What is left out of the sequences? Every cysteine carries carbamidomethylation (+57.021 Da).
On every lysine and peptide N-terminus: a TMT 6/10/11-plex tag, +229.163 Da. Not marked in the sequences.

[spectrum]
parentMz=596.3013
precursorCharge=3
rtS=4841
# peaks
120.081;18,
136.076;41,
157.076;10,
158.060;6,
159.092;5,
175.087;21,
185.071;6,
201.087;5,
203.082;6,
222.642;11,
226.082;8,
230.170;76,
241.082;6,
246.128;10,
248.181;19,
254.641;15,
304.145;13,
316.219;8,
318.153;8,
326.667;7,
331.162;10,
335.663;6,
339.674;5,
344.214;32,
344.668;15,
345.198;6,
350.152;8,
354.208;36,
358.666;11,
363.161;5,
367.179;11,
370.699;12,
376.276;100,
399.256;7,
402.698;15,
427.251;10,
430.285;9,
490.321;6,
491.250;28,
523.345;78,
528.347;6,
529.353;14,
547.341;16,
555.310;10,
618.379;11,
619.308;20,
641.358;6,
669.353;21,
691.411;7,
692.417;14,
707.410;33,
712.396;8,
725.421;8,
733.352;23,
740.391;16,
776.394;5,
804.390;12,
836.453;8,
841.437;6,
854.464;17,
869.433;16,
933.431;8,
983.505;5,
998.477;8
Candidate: NM(+15.99)QNAEEW(+15.99)FK
Conf.: 0.90
Modified residues: oxidation on M2 and oxidation on W8
Chemical formula: C73[13C]8H121N17[15N]2O24S
Theoretical neutral mass: 1785.8762 Da
Matched intensity: 56%
Backbone bonds with an ion: 9 of 9
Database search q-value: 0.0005
Protein: Neurofilament light polypeptide (Nefl, P08551)
Location: 273-282
Organism: Mus musculus
Neutral mass: 1785.882 Da
Order not fixed by the main ion series: none
Fragment annotation: {"376.276": "y1 +K", "523.345": "y2 +F", "725.421": "y3 +W(+15.99)", "854.464": "y4 +E", "983.505": "y5 +E", "344.214": "b1 +N", "491.250": "b2 +M(+15.99)", "619.308": "b3 +Q", "733.352": "b4 +N", "804.390": "b5 +A", "933.431": "b6 +E", "707.410": "y3-H2O", "836.453": "y4-H2O", "427.251": "b2-CH4SO", "555.310": "b3-CH4SO", "669.353": "b4-CH4SO", "740.391": "b5-CH4SO", "869.433": "b6-CH4SO", "998.477": "b7-CH4SO", "316.219": "a1", "776.394": "a5", "120.081": "immonium F", "159.092": "immonium W", "230.170": "intact tag"}

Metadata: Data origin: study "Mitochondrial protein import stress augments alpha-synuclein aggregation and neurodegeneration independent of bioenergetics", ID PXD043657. The sample was taken from Mus musculus. Triton X-100 insoluble spinal cord fraction, EasyPep trypsin/Lys-C digestion, TMT labelling, pooled, high-pH reversed-phase fractionation into 8 fractions, 135 min nanoLC gradient, Orbitrap Fusion Lumos, MS2 at 50k resolution. Conditions of this sample: material: spinal cord, Triton X-100 insoluble fraction; extract: 0.5% Triton X-100 insoluble fraction. Protease for the digest: trypsin. Measured on Orbitrap Fusion Lumos.